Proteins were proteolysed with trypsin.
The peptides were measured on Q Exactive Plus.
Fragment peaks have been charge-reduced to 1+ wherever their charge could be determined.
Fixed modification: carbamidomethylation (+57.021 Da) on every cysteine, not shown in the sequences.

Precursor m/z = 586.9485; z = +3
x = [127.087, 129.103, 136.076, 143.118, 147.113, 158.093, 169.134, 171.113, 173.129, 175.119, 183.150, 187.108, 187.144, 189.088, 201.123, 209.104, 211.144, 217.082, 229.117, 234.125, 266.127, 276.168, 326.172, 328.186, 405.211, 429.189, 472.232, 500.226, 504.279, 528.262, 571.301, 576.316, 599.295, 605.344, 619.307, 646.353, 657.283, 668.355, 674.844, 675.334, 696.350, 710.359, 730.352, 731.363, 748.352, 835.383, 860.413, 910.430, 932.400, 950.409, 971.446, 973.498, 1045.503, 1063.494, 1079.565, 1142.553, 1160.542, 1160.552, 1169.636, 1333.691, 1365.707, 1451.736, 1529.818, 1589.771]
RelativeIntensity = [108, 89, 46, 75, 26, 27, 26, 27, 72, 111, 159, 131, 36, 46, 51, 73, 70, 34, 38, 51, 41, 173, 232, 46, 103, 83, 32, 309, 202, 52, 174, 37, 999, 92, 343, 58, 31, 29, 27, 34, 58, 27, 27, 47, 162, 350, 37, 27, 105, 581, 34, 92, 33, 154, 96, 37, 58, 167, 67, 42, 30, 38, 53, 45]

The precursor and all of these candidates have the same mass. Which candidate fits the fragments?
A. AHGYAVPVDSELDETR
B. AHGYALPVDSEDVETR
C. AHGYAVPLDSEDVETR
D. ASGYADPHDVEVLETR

Selected: C, AHGYAVPLDSEDVETR.

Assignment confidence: 0.99
Interpreted peaks: 175.119 is y1 | 276.168 is y2 | 405.211 is y3 | 504.279 is y4 | 619.307 is y5 | 748.352 is y6 | 835.383 is y7 | 950.409 is y8 | 1063.494 is y9 | 1160.542 is y10 | 209.104 is b2 | 266.127 is b3 | 429.189 is b4 | 500.226 is b5 | 599.295 is b6 | 696.350 is b7 | 158.093 is y1-NH3 | 932.400 is y8-H2O | 472.232 is a5 | 571.301 is a6 | 668.355 is a7 | 143.118 is internal AV-CO | 171.113 is internal AV | 183.150 is internal PL-CO | 189.088 is internal SE-CO | 201.123 is internal LD-CO | 211.144 is internal PL | 217.082 is internal SE | 229.117 is internal LD | 326.172 is internal PLD | 657.283 is internal PLDSED | 136.076 is immonium Y